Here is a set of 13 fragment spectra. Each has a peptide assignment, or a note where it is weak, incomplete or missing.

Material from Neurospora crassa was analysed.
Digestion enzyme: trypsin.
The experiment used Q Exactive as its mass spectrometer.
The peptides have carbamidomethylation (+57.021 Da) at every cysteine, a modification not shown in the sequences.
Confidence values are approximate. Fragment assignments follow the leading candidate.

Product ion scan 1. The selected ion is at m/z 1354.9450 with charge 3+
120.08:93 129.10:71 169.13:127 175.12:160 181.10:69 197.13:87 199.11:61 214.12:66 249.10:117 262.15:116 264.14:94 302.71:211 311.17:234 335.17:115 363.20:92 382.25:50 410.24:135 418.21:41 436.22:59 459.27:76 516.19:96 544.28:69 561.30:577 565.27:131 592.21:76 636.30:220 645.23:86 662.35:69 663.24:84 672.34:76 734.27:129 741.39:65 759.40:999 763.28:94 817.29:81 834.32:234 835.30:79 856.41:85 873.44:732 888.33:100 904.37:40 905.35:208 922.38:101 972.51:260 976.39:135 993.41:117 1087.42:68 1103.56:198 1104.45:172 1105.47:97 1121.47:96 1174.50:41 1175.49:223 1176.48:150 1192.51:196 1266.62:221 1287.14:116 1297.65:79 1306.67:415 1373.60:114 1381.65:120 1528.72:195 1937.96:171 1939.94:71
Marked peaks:
ion	m/z
y7	759.40
y8	873.44
y5	561.30
y9	972.51
b8-NH3	834.32
internal PVN	311.17
b12-NH3	1175.49
y11	1266.62
b9-NH3	905.35
y10	1103.56
b12	1192.51
y13	1528.72
b11-NH3	1104.45
y17	1937.96
y1	175.12
b10-NH3	976.39
internal PVNV	410.24
internal PV-CO	169.13
y12	1381.65
b10	993.41
b2-NH3	249.10
y24-H3PO4^2	1287.14
y2	262.15
b14-NH3	1373.60
b9	922.38
b11	1121.47
b7-NH3	763.28
imm(F)	120.08
y3	363.20
internal PV	197.13
y8-NH3	856.41
internal PPS[+79.9663]ATE	663.24
b5-NH3	592.21
internal PVNVFD	672.34
y6	662.35
y5-NH3	544.28
internal PT-H2O	181.10
internal VN	214.12
y7-H2O	741.39
internal PT	199.11
b12-H2O	1174.50
b9-H2O	904.37
ID: QHDNNGNAAAQAPTPPS[+79.9663]ATEAPVNVFDYMVNPTPTTSR picked at isotope +2 - 35%; or QHDNNGNAAAQAPT[+79.9663]PPSATEAPVNVFDYMVNPTPTTSR picked at isotope +2 - 35%; or QHDNNGNAAAQAPTPPSAT[+79.9663]EAPVNVFDYMVNPTPTTSR picked at isotope +2 - 20%
Positional isomers that this scan does not fully resolve.

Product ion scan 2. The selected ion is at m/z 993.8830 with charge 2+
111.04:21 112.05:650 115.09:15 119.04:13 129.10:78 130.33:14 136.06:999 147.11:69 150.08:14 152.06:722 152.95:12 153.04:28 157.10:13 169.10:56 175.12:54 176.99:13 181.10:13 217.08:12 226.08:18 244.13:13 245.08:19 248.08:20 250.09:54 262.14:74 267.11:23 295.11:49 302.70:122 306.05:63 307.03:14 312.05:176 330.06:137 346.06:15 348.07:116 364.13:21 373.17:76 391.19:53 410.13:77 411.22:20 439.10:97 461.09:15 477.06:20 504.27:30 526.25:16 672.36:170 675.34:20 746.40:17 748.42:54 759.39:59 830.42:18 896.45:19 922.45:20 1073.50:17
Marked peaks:
ion	m/z
y6	672.36
y1-H2O	129.10
y3-H2O	373.17
y2	262.14
y1	147.11
y7	759.39
y3	391.19
y4	504.27
y8	830.42
y10	1073.50
y2-H2O	244.13
ID: EGSGDENGS[+79.9663]DQASPAIEDK picked at isotope +1 - 60%; or EGS[+79.9663]GDENGSDQASPAIEDK picked at isotope +1 - 25%
Positional isomers that this scan does not fully resolve.

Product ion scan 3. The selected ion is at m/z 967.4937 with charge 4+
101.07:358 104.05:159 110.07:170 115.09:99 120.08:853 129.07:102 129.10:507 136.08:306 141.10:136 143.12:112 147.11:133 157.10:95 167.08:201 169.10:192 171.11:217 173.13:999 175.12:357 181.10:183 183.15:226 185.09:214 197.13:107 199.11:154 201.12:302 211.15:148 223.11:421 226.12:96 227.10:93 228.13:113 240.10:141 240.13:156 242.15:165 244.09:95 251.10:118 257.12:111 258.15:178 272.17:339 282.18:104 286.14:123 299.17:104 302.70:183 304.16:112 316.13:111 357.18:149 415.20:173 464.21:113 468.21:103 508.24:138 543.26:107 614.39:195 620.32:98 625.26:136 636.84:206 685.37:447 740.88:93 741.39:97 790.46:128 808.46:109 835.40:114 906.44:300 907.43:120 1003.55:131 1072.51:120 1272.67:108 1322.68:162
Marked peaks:
ion	m/z
y1-H2O	129.10
imm(Q)	101.07
b8	906.44
y5	614.39
y2-H2O	258.15
y13	1322.68
imm(M)	104.05
b2-NH3	199.11
b4-NH3^2	240.10
b5	625.26
y1	147.11
b10-H2O	1072.51
b7	835.40
b8-H3PO4	808.46
ID: KSS[+79.9663]LEPLAPSMVQQLQDLQGLSLSSTSSATSPLKEK picked at isotope +1 - 40%; or KS[+79.9663]SLEPLAPSMVQQLQDLQGLSLSSTSSATSPLKEK picked at isotope +1 - 15%
Positional isomers that this scan does not fully resolve.

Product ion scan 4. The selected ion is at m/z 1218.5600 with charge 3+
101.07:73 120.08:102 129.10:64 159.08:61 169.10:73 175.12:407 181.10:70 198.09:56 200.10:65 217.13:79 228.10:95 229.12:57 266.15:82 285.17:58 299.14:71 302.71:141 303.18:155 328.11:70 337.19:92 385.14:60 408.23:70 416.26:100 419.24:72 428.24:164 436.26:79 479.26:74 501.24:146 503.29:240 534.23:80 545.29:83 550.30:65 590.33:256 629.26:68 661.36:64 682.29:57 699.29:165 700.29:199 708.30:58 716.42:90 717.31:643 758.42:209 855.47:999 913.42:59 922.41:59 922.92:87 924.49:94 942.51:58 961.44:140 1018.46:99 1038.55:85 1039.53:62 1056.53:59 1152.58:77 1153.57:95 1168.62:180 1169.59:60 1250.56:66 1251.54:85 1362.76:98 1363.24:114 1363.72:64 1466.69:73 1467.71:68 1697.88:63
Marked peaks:
ion	m/z
y8	855.47
b6	717.31
y1	175.12
y5	590.33
y4	503.29
y7	758.42
b6-NH3	700.29
y8^2	428.24
y2	303.18
b4	501.24
b8	961.44
imm(F)	120.08
y3	416.26
b9	1018.46
y11-H3PO4	1153.57
y9-H3PO4	924.49
y18-NH3^2	922.92
y10-H3PO4	1038.55
y11	1251.54
internal PPA	266.15
a1	101.07
y15-H3PO4	1466.69
internal PA	169.10
internal PDD	328.11
internal PFGPDD	629.26
internal AQ	200.10
y6	661.36
internal TG	159.08
internal GPDD	385.14
b18-H2O^2	922.41
b2	285.17
b13-NH3^2	708.30
ID: QRTDTDPFGPDDSLTGSAILGGAQDNS[+79.9663]PPASSLQR picked at isotope +2 - 90%
Intensity explained: 67%; Bond coverage: 14 of 34; Stretches of unproven order: Q1-R2, T3-D4, T5-D6, P7-F8, P10-Q24, D25-S27

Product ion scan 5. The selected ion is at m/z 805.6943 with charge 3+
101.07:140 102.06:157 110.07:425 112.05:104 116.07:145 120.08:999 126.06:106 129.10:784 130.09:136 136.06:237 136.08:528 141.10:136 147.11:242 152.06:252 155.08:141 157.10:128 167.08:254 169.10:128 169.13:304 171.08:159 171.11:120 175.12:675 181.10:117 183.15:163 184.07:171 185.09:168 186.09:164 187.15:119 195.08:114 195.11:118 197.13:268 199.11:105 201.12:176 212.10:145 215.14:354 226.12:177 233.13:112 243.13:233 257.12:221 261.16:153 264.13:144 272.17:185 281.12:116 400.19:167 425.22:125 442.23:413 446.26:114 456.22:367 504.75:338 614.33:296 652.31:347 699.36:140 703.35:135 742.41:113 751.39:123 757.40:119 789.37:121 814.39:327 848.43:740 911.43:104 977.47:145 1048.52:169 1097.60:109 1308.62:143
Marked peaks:
ion	m/z
imm(F)	120.08
y7	848.43
y1	175.12
imm(Y)	136.08
b8-H3PO4^2	456.22
y5	652.31
b9-H3PO4^2	504.75
b7-H3PO4	814.39
y9	1048.52
b3	400.19
imm(E)	102.06
y8	977.47
y11	1308.62
imm(Q)	101.07
y12^2	703.35
y6	751.39
b8-H3PO4	911.43
ID: DQRPTFS[+79.9663]PPPYAEPVFSNER picked at isotope +1 - 80%; or DQRPT[+79.9663]FSPPPYAEPVFSNER picked at isotope +1 - 15%
Positional isomers that this scan does not fully resolve.

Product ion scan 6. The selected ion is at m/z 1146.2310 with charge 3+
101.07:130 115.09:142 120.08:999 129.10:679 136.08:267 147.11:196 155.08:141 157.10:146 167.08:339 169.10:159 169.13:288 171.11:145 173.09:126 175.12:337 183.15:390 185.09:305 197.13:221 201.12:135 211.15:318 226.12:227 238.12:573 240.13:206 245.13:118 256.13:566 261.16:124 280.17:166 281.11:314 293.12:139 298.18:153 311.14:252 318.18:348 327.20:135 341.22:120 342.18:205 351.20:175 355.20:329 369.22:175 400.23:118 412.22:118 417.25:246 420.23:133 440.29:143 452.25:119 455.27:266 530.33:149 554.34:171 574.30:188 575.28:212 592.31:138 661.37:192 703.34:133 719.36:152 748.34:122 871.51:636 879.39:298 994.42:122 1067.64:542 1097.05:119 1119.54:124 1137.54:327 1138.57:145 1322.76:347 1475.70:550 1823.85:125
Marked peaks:
ion	m/z
y1-H2O	129.10
y8	871.51
internal PSA-H2O	238.12
internal PSA	256.13
y10	1067.64
y3	318.18
y13	1322.76
internal SAPV	355.20
b11	1137.54
b2-NH3	211.15
imm(Y)	136.08
internal PIML	455.27
y4	417.25
internal PIM	342.18
y1	147.11
y6	661.37
b7	719.36
y5	530.33
y2	261.16
b11-H2O	1119.54
internal PSAPV	452.25
y4-NH3	400.23
ID: VKESTSSPSAYPGSS[+79.9663]PLAATN[+0.9840]PSAPVPIMLVGNK picked at isotope +1 - 55%; or VKESTSSPSAYPGSS[+79.9663]PLAATNPSAPVPIMLVGNK picked at isotope +2 - 20%; or VKESTSSPSAYPGSSPLAAT[+79.9663]NPSAPVPIMLVGNK picked at isotope +2 - 5%

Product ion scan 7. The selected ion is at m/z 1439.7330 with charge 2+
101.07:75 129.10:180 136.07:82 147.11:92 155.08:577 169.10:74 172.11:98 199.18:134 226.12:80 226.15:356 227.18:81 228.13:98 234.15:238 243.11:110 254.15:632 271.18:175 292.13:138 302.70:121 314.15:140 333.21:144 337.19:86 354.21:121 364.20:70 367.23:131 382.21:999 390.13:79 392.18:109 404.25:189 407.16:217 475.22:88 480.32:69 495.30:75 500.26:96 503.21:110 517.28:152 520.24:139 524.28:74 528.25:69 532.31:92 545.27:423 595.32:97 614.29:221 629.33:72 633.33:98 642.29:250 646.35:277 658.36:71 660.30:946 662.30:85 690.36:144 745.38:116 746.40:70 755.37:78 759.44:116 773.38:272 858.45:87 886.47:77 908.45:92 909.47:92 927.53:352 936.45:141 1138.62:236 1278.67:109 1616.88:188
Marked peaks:
ion	m/z
internal PGVQ	382.21
internal PGVQYD	660.30
internal PGV	254.15
internal PGVQY	545.27
y9	927.53
y6	646.35
y2	234.15
y11	1138.62
internal QYD	407.16
y4	404.25
y17-H3PO4	1616.88
y1-H2O	129.10
y3	333.21
internal NQA	314.15
internal QYDI	520.24
a2	199.18
internal LPGV	367.23
y14^2	745.38
y7	759.44
internal YDI	392.18
y13-H3PO4	1278.67
internal PALNQA	595.32
y5	532.31
y1	147.11
imm(Y)	136.07
b2	227.18
internal PAG	226.12
b8	886.47
imm(Q)	101.07
internal PALNQ	524.28
y6-NH3	629.33
b5	480.32
ID: LLPGVQYDIYPAGIAS[+79.9663]PNPALNQAVSK picked at isotope +2 - 99%
Intensity explained: 61%; Bond coverage: 13 of 26; Stretches of unproven order: P3-V5, Q6-D8, I9-G13, I14-S16, P17-N18, P19-A20

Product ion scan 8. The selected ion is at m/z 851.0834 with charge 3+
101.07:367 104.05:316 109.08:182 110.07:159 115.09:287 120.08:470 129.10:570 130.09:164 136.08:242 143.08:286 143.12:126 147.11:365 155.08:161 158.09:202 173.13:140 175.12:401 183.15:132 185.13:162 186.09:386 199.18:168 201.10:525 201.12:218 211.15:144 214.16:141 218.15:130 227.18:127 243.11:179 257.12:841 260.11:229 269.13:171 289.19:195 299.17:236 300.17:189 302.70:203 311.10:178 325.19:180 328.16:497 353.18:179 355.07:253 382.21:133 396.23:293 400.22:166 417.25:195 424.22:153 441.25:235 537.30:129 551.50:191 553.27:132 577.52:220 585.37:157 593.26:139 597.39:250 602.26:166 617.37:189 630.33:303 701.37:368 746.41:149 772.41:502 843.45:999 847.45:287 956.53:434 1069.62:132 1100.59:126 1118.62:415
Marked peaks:
ion	m/z
y9	843.45
internal AAN	257.12
y8	772.41
internal AAAN	328.16
y10	956.53
y1	175.12
b2	186.09
y7	701.37
imm(Q)	101.07
imm(M)	104.05
y6	630.33
a2	158.09
y3-NH3	300.17
b3-H3PO4	269.13
b11-H2O^2	602.26
imm(H)	110.07
b4-H3PO4	382.21
y11	1069.62
ID: ANT[+79.9663]ISHVDTTTMQLIAAANAQAAR picked at isotope +2 - 35%; or ANTIS[+79.9663]HVDTTTMQLIAAANAQAAR picked at isotope +2 - 20%; or ANTISHVDTTT[+79.9663]MQLIAAANAQAAR picked at isotope +2 - 15%; or ANTISHVDT[+79.9663]TTMQLIAAANAQAAR picked at isotope +2 - 10%
Positional isomers that this scan does not fully resolve.

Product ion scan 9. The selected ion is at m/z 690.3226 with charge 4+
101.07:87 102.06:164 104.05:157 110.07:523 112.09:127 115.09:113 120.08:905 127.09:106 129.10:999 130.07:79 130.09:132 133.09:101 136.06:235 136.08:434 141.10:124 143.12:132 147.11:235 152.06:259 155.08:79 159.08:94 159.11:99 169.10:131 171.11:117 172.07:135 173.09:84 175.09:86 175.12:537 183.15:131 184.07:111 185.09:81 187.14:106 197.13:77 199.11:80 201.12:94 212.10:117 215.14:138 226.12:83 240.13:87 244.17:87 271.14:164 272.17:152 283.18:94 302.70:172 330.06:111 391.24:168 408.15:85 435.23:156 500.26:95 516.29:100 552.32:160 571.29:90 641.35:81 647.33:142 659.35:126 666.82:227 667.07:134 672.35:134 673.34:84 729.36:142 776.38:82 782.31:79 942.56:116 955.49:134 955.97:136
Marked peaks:
ion	m/z
y1	175.12
imm(H)	110.07
imm(Y)	136.08
imm(E)	102.06
imm(M)	104.05
y7	729.36
y18-H3PO4^2	955.49
y6	672.35
imm(R-NH3)	112.09
y4	500.26
y5	571.29
internal PAG	226.12
b2-CH4SO	155.08
ID: M[+15.9949]ADGMVKPTYERPSLS[+79.9663]PAGTASHTR picked at isotope +2 - 40%; or MADGM[+15.9949]VKPT[+79.9663]YERPSLSPAGTASHTR picked at isotope +2 - 10%; or M[+15.9949]ADGMVKPTYERPS[+79.9663]LSPAGTASHTR picked at isotope +2 - 10%; or M[+15.9949]ADGMVKPT[+79.9663]YERPSLSPAGTASHTR picked at isotope +2 - 10%
Positional isomers that this scan does not fully resolve.

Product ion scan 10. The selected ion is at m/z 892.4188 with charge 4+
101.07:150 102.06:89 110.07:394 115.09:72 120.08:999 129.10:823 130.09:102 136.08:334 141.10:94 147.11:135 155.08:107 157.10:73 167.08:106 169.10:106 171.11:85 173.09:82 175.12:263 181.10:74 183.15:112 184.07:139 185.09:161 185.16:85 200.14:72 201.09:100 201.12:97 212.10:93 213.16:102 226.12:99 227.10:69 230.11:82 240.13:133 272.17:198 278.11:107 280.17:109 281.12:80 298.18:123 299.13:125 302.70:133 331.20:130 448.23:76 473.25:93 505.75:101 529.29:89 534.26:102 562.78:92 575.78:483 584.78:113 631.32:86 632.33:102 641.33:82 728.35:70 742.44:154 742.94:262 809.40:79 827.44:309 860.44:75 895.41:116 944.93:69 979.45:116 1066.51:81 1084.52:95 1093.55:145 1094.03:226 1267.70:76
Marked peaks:
ion	m/z
imm(F)	120.08
b11-H2O^2	575.78
imm(H)	110.07
y8	827.44
y1	175.12
y21-H3PO4^2	1093.55
internal PNS	299.13
internal IPS	298.18
y17-H3PO4^2	895.41
b11^2	584.78
internal IPS-H2O	280.17
b10^2	534.26
b12-H2O^2	632.33
b9^2	505.75
y4	473.25
imm(E)	102.06
y6	631.32
b12^2	641.33
y18-H3PO4^2	944.93
ID: KLNIDDSHSGTIPSIVFDDSEGRSS[+79.9663]PVGTPNSR picked at isotope +2 - 55%; or KLNIDDSHSGTIPSIVFDDS[+79.9663]EGRSSPVGTPNSR picked at isotope +2 - 20%; or KLNIDDSHSGTIPSIVFDDSEGRS[+79.9663]SPVGTPNSR picked at isotope +2 - 10%
Positional isomers that this scan does not fully resolve.

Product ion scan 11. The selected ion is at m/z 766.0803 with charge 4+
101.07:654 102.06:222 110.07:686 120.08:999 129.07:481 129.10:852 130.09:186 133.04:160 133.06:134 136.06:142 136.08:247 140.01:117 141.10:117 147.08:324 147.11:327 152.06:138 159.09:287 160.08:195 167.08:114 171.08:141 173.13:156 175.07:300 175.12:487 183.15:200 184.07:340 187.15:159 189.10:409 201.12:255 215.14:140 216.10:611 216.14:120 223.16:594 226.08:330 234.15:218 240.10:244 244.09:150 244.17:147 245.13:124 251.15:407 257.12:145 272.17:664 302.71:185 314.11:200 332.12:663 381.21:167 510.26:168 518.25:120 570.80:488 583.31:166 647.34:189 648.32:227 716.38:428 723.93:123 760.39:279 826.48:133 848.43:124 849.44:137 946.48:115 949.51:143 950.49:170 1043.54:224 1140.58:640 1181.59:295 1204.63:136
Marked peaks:
ion	m/z
imm(F)	120.08
y1-H2O	129.10
imm(H)	110.07
imm(Q)	101.07
y9	1140.58
y9^2	570.80
y1	147.11
a2	147.08
b2	175.07
imm(W)	159.09
y6	760.39
y8	1043.54
imm(E)	102.06
y2	234.15
y1-NH3	130.09
y4	510.26
y3	381.21
imm(C(cam))	133.04
b3-H2O	244.09
internal PPWH	518.25
y2-H2O	216.14
y7	946.48
ID: SSSFDCGDARPSTS[+79.9663]QQQPPWHIEFSK picked at isotope +2 - 25%; or SSS[+79.9663]FDCGDARPSTSQQQPPWHIEFSK picked at isotope +2 - 25%; or SSSFDCGDARPS[+79.9663]TSQQQPPWHIEFSK picked at isotope +2 - 20%; or SSSFDCGDARPST[+79.9663]SQQQPPWHIEFSK picked at isotope +2 - 15%
Positional isomers that this scan does not fully resolve.

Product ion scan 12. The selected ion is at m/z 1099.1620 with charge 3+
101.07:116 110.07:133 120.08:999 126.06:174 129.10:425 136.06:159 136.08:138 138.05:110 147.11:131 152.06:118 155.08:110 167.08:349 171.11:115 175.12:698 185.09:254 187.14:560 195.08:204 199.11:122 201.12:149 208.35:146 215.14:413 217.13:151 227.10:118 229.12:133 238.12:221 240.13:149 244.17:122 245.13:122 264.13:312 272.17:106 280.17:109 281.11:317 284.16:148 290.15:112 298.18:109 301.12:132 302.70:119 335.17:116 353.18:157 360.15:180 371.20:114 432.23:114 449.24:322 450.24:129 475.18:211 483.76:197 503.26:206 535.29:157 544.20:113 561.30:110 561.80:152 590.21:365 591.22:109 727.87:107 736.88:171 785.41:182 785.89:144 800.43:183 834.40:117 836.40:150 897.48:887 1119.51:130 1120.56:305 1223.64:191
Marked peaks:
ion	m/z
imm(F)	120.08
y8	897.48
y1	175.12
a2	187.14
b2	215.14
internal PFDDD	590.21
internal PS-H2O	167.08
y8^2	449.24
y11-H3PO4	1120.56
internal PS	185.09
internal PFDD	475.18
y4	503.26
y9-H3PO4^2	483.76
y7	800.43
y16-H3PO4^2	785.41
internal PFD	360.15
y15-H3PO4^2	736.88
internal ASPP	353.18
internal PF-CO	217.13
internal LS	201.12
b3-H2O	284.16
internal DI	229.12
internal PPPGT	450.24
internal PF	245.13
internal TP	199.11
y16^2	834.40
internal TP-CO	171.11
b4-H3PO4	371.20
y2	290.15
internal PG	155.08
internal IPS	298.18
internal IPS-H2O	280.17
ID: TLSS[+79.9663]PFDDDIPSIASPPPGTPGS[+79.9663]PPTVNVDR picked at isotope +2 - 30%; or TLSSPFDDDIPSIAS[+79.9663]PPPGTPGS[+79.9663]PPTVNVDR picked at isotope +2 - 20%; or TLS[+79.9663]SPFDDDIPSIASPPPGTPGS[+79.9663]PPTVNVDR picked at isotope +2 - 15%; or TLSSPFDDDIPS[+79.9663]IASPPPGTPGS[+79.9663]PPTVNVDR picked at isotope +2 - 10%
Positional isomers that this scan does not fully resolve.

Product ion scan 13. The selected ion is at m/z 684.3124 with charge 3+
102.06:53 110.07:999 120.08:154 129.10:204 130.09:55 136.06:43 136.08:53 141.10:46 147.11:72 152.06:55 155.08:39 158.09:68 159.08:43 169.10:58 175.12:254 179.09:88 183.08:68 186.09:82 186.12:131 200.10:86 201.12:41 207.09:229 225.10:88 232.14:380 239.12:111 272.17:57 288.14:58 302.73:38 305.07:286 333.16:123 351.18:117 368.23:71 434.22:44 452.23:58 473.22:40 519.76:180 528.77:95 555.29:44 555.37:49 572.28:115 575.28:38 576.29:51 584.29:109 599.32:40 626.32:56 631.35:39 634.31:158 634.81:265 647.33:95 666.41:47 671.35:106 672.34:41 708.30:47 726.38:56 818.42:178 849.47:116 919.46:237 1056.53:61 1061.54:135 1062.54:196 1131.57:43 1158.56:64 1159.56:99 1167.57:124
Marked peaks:
ion	m/z
imm(H)	110.07
y1-H2O	129.10
imm(F)	120.08
y11	1167.57
y11^2	584.29
b2	200.10
y1	147.11
b2-NH3	183.08
y6	726.38
y1-NH3	130.09
imm(E)	102.06
y11-H2O^2	575.28
ID: AQT[+79.9663]GFANIPGTGEHELAEK picked at isotope +1 - 40%; or AQT[+79.9663]GFAN[+0.9840]IPGTGEHELAEK - 5%
Deamidation and a 13C precursor both add about 1 Da.